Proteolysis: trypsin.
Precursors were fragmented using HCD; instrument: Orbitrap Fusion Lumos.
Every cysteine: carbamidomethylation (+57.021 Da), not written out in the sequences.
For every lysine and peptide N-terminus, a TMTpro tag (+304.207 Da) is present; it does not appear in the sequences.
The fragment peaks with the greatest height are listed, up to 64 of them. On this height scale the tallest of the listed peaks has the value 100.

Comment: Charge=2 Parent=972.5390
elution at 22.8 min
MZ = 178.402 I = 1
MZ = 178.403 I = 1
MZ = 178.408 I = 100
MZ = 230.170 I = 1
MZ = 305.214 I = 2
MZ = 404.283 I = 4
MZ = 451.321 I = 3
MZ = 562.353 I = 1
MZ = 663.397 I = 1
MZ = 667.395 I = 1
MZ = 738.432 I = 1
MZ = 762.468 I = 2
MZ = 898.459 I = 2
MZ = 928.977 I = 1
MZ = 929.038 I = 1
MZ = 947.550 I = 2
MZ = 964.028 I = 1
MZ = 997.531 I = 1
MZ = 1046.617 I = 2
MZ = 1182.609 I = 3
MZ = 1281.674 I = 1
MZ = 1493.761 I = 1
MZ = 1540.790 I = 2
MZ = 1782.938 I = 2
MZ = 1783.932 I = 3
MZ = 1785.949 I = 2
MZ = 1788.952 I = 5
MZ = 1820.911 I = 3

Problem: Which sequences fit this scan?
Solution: VGTTVGQVCATDK
ID confidence: secure
Other possibilities: none found

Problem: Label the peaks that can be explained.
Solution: y1 +K = 451.32, y3 +TD = 667.40, y4 +A = 738.43, y5 +C = 898.46, y6 +V = 997.53, y8 +GQ = 1182.61, y9 +V = 1281.67, y12 +GTT = 1540.79, b1 +V = 404.28, b3 +GT = 562.35, b4 +T = 663.40, b5 +V = 762.47, b7 +GQ = 947.55, b8 +V = 1046.62, b12 = 1493.76, prec-NH3++ = 964.03, intact tag = 305.21

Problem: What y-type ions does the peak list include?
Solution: y1, y3, y4, y5, y6, y8, y9 and y12.

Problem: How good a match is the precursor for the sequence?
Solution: Computed m/z 972.5394, giving -0.4 ppm error.

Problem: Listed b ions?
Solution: b1, b3, b4, b5, b7, b8 and b12.